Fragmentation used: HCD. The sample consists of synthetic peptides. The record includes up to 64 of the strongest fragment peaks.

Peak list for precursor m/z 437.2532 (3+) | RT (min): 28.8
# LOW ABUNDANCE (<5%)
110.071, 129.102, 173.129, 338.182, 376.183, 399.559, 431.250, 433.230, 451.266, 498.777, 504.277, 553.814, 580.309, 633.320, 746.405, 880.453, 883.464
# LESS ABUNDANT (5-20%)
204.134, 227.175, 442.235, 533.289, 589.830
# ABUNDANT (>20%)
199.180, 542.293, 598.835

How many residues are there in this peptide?
12 residues.

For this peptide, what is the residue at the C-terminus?
K = lysine.

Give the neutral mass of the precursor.
That works out to 1308.738 Da: (m/z − 1.00728) × 3.

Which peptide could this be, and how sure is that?
LLSLHLEKGDGK, near certain

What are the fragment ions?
{"204.134": "y2", "376.183": "y4", "504.277": "y5", "633.320": "y6", "746.405": "y7", "883.464": "y8", "442.235": "y8++", "498.777": "y9++", "542.293": "y10++", "598.835": "y11++", "399.559": "y11+++", "227.175": "b2", "553.814": "b10++", "129.102": "y1-H2O", "433.230": "y8-H2O++", "533.289": "y10-H2O++", "589.830": "y11-H2O++", "199.180": "a2", "431.250": "prec-H2O+++", "338.182": "internal-SLH", "451.266": "internal-LSLH", "110.071": "H immonium"}